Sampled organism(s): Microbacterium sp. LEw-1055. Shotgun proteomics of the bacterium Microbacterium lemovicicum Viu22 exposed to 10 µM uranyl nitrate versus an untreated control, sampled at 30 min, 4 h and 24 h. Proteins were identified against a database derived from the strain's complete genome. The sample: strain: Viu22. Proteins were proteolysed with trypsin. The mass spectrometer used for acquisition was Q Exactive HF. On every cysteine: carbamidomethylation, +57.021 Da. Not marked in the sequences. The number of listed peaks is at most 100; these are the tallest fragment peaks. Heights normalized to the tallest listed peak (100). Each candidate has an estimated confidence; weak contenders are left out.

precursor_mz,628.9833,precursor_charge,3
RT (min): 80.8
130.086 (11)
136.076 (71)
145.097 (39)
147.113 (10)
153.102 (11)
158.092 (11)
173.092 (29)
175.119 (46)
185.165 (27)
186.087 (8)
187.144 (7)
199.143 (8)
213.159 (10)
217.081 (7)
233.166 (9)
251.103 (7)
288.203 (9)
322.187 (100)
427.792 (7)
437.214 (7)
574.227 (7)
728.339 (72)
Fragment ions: y2 (322.187) | y6 (728.339) | Y immonium (136.076) | y1 (175.119) | a2 (145.097) | b2 (173.092) | y1-NH3 (158.092) | internal-DT (217.081) | y3 (437.214)
Potential peptides:
* TALKDIDADTLGAYDFR | 90%
Modifications: none; Formula: C83H129N21O29; Order not shown by the fragments: T1-A2, L3-L11, G12-Y14